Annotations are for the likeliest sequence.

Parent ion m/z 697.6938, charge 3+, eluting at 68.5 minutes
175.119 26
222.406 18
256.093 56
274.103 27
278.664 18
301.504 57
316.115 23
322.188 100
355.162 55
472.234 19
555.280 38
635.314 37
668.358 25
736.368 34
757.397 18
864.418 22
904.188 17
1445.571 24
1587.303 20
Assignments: 322.188 = y2, 256.093 = b2-18, 355.162 = b3-18, 555.280 = b5-18, 635.314 = y5, 736.368 = y6, 274.103 = b2, 175.119 = y1, 668.358 = b6-18, 316.115 = int. AED, 864.418 = y7, 472.234 = b4, 757.397 = b7
Top hit: (cam)-DTVVTLAEDLLQTPTDFR 0.40
Observed mass: 2090.060 Da

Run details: Organism: Streptomyces peucetius subsp. caesius. The protease here was trypsin. Fragment spectra were generated by HCD and measured on Q Exactive HF.